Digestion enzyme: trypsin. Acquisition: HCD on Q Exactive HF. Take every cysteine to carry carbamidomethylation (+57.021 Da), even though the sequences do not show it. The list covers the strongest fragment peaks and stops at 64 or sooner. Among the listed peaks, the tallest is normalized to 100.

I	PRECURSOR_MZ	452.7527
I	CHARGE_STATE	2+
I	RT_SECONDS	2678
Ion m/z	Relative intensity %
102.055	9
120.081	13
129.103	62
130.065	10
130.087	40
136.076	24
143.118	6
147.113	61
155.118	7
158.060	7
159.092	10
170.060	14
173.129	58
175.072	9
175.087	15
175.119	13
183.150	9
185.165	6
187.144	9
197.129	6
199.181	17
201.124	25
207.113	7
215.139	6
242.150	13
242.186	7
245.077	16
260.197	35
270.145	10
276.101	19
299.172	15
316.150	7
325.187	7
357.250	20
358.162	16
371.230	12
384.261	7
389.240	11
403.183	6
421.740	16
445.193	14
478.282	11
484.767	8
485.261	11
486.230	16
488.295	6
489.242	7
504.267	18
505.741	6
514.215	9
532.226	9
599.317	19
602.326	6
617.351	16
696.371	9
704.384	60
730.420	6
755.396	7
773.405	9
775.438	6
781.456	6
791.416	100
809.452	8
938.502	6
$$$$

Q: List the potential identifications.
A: ISSLDELK
Probability: 0.99

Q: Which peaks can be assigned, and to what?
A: {"102.06": "imm. E", "129.10": "y1-H2O", "130.09": "y1-NH3", "147.11": "y1", "173.13": "a2", "175.07": "int(SS)", "201.12": "b2", "242.19": "y2-H2O", "245.08": "int(DE)", "260.20": "y2", "270.15": "b3-H2O", "316.15": "int(SLD)", "358.16": "int(LDE)", "371.23": "y3-H2O", "389.24": "y3", "403.18": "int(SSLD)", "445.19": "int(SLDE)", "504.27": "y4", "617.35": "y5", "704.38": "y6", "773.41": "y7-H2O", "791.42": "y7"}

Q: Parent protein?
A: Uncharacterized protein At5g13720 (At5g13720, Q8L645, Arabidopsis thaliana), residues 200 to 207; it is shared, with other genes numbering 2.